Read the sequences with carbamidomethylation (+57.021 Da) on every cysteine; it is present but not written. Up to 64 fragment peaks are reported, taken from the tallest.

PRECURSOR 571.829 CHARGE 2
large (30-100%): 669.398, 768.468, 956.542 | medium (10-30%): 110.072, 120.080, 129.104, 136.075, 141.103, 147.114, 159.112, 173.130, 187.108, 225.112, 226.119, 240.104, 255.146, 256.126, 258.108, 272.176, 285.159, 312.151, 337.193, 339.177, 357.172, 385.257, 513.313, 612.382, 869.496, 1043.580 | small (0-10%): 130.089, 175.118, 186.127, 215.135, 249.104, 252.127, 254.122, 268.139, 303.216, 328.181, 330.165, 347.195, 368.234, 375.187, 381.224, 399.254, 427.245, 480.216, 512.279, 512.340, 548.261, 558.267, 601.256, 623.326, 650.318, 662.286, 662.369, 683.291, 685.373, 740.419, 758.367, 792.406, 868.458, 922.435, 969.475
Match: VSSTVGVQLPR - secure
Chemical formula: C49H87N15O16; Calculated monoisotopic mass: 1141.6455 Da; Explained intensity: 44%; Bonds covered: 9 of 10; From protein: Maestro heat like repeat family member 1 (MROH1, A0A5F9DF50); Position in protein: 1128-1138; Residues the ladder does not order: S3-T4
Ions assigned: 175.118 is y1 | 272.176 is y2 | 385.257 is y3 | 513.313 is y4 | 612.382 is y5 | 669.398 is y6 | 768.468 is y7 | 956.542 is y9 | 1043.580 is y10 | 187.108 is b2 | 375.187 is b4 | 255.146 is y2-NH3 | 368.234 is y3-NH3 | 256.126 is b3-H2O | 357.172 is b4-H2O | 159.112 is a2

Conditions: Sample from Oryctolagus cuniculus cuniculus. Pooled sperm membrane protein extracts resolved by 1D SDS-PAGE, 5 gel slices in-gel trypsin digested; nanoLC C18 30-min gradient on TripleTOF 5600, data-dependent acquisition for SWATH spectral library. Proteolytic enzyme: trypsin. Measured on TripleTOF 5600.